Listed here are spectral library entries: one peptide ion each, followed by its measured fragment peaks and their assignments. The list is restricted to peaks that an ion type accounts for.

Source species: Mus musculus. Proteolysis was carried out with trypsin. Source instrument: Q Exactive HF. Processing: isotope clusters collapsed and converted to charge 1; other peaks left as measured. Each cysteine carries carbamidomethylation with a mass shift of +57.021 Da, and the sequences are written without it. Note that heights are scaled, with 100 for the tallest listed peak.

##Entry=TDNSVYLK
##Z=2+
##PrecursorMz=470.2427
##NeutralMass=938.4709
Ion m/z,int [%],annotation
189.087,100,a2
217.082,97,b2
147.113,96,y1
723.405,80,y6
129.103,74,y1-H2O
423.261,71,y3
260.197,50,y2
130.087,47,y1-NH3
136.076,45,Y immonium
838.432,44,y7
609.362,39,y5
301.151,36,int NSV
522.330,18,y4
199.072,16,b2-H2O
464.215,15,int NSVY
706.377,14,y6-NH3
821.405,14,y7-NH3
202.083,13,int NS
350.172,13,int SVY
283.140,11,int NSV-H2O
169.097,11,int SV-H2O
242.187,9,y2-H2O
400.147,9,b4-H2O
230.078,8,int DN
263.139,8,int VY
187.108,8,int SV
313.114,8,b3-H2O
331.126,5,b3
416.179,4,int DNSV
$$$$
Match confidence: almost certain

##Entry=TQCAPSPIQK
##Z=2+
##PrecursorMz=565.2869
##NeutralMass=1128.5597
Ion m/z,int [%],annotation
129.103,100,y1-H2O
230.114,90,b2
669.394,81,y6
900.462,48,y8
485.309,43,y4
147.113,39,y1
740.432,30,y7
133.043,24,C(cam) immonium
130.087,23,y1-NH3
390.145,17,b3
258.145,17,y2-NH3
275.172,14,y2
212.103,13,b2-H2O
101.072,12,Q immonium
$$$$
Match confidence: almost certain